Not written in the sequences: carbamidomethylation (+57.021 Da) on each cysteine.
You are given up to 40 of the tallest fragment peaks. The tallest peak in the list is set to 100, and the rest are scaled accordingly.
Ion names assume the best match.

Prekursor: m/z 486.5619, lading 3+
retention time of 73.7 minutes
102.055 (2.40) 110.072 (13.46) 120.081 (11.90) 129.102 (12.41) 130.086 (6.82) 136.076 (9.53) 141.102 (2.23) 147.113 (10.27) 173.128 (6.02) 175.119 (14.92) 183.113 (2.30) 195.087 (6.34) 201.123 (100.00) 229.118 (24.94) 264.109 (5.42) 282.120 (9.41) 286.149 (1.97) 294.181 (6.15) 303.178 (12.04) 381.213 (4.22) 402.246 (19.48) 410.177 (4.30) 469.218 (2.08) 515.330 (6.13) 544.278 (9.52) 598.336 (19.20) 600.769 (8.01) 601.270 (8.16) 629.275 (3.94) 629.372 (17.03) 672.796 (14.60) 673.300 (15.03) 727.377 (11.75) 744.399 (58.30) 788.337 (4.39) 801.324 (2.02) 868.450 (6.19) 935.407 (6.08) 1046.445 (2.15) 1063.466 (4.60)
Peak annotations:
- y1, 147.113
- y2, 294.181
- y3, 381.213
- y4, 544.278
- y7, 935.407
- y8, 1063.466
- y9²⁺, 600.769
- y10²⁺, 629.275
- y11²⁺, 672.796
- b2, 201.123
- y1-H2O, 129.102
- y1-NH3, 130.086
- y8-NH3, 1046.445
- b2-H2O, 183.113
- a2, 173.128
- internal-GH, 195.087
- internal-SGH-H2O, 264.109
- internal-SGH, 282.120
- internal-SGHQ, 410.177
- E immonium, 102.055
- H immonium, 110.072
- F immonium, 120.081
- Y immonium, 136.076
- y9²⁺ 13C, 601.270
- y11²⁺ 13C, 673.300
Proposed peptide: LSGHQFEN(+0.98)YSFK (99%)
Theoretical neutral mass: 1456.6623 Da | Precursor error: +1.1 ppm | Explained intensity: 58% | Species: Homo sapiens | Stretches of unproven order: F6-N8

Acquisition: The biological source of the sample is Homo sapiens. The sample: strain: SKOV3; material: exosomes from cell culture; health: epithelial ovarian cancer; method: Q Exactive LC-MS/MS. Protein digestion was performed with trypsin. Fragmented using HCD.